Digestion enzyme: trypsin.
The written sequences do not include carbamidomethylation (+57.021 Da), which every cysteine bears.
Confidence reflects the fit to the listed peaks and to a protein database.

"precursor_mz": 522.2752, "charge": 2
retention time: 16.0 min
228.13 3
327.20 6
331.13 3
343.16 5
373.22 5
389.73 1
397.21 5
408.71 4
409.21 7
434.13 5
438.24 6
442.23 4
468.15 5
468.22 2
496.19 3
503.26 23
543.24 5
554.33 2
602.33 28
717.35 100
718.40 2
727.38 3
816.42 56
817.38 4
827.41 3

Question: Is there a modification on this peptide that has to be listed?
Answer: Negative.

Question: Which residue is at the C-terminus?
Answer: Arginine (R)

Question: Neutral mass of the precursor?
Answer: Taking the proton mass 1.00728 off the m/z and then multiplying by 2 gives 1042.536 Da.

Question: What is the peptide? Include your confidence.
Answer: GGIVDVDAAAR [high, 99%]

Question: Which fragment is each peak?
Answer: 327.20 b4; 408.71 y8++; 442.23 b5; 503.26 y5; 602.33 y6; 717.35 y7; 727.38 b8; 816.42 y8

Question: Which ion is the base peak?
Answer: The peak at m/z 717.35 is the ion y7, which here means the last 7 residues (DVDAAAR), charge 1+.